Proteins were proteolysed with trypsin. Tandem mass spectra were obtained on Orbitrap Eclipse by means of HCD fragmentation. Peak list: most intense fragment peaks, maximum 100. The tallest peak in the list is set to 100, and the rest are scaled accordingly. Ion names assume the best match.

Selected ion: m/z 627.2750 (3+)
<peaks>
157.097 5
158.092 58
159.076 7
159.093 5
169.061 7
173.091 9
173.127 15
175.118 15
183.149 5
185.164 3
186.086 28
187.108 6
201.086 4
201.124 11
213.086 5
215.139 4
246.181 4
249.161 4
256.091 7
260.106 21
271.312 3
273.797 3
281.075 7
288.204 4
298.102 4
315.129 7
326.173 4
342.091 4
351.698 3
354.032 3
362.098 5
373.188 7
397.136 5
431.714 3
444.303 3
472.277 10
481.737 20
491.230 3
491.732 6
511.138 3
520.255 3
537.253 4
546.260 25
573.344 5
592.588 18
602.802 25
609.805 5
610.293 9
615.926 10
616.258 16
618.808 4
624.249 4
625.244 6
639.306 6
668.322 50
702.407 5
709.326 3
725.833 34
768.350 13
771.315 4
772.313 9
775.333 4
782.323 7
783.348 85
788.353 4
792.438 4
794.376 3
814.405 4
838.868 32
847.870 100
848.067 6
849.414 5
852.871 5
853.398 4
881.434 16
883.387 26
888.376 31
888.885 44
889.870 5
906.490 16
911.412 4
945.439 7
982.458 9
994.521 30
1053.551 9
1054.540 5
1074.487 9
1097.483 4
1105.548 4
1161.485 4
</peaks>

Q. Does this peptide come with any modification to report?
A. No, there is none to report.

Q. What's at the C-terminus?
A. R = arginine.

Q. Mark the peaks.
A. 175.118 y1 +R; 288.204 y2 +L; 444.303 y3 +R; 573.344 y4 +E; 351.698 y5^2 +E; 481.737 y7^2 +ME; 546.260 y8^2 +E; 602.802 y9^2 +I; 668.322 y10^2 +M; 725.833 y11^2 +D; 783.348 y12^2 +D; 847.870 y13^2 +E; 883.387 y14^2 +A; 186.086 b2 +NA; 315.129 b3 +E; 814.405 y6-17; 945.439 y7-17; 1074.487 y8-17; 537.253 y8-18^2; 838.868 y13-18^2; 169.061 b2-17; 298.102 b3-17; 158.092 a2; 173.091 internal AE-28; 201.086 internal AE; 362.098 internal DDM; 159.093 a2 isotope

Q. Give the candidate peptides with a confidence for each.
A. NAEDDMIEMEEERLR [secure, 99%]
Probably co-isolated: MQLLETEFSR (2+), giving 260.106 b2; 373.188 b3; 639.306 y5; 768.350 y6; 881.434 y7; 994.521 y8